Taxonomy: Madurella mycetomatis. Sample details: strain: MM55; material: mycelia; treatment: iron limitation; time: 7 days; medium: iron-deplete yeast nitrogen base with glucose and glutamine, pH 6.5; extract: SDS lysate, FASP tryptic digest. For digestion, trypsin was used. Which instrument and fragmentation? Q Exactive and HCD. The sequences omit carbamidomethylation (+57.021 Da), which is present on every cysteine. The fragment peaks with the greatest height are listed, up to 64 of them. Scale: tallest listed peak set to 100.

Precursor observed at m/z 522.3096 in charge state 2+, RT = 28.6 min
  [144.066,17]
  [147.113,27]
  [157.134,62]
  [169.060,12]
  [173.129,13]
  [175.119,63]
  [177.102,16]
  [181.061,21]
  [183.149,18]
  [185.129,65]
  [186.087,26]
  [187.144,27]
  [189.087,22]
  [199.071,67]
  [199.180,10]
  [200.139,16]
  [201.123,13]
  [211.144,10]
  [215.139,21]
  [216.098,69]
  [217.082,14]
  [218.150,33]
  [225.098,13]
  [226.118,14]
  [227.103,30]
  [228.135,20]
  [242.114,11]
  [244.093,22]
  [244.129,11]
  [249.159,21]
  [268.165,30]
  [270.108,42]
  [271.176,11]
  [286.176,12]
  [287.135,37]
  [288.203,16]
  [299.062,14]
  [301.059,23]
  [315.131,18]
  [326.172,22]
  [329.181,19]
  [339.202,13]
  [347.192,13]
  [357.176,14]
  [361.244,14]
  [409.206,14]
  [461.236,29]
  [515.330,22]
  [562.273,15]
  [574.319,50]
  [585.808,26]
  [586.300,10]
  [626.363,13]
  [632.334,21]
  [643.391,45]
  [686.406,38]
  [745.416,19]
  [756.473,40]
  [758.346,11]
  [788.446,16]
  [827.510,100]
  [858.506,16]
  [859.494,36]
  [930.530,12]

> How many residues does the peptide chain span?
It has 10 residues.

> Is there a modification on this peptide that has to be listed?
None.

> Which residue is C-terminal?
The residue is lysine (K).

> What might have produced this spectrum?
IAATIINEAK - very high

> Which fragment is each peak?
[(147.113, "y1"), (157.134, "a2"), (185.129, "b2"), (200.139, "y2-H2O"), (201.123, "y2-NH3"), (218.150, "y2"), (226.118, "int. AAT-H2O"), (244.129, "int. AAT"), (268.165, "int. ATI-H2O"), (286.176, "int. ATI"), (315.131, "int. NEA"), (329.181, "y3-H2O"), (339.202, "b4-H2O"), (347.192, "y3"), (357.176, "int. INE"), (461.236, "y4"), (574.319, "y5"), (788.446, "y7"), (859.494, "y8"), (930.530, "y9")]

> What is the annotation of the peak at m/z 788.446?
m/z 788.446 = y7; the last 7 residues (TIINEAK), charge 1+.

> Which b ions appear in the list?
b2.

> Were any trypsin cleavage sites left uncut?
No missed cleavages.

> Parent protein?
phosphoserine transaminase (MMYC01_208577, A0A175W2P4), residues 48 to 57.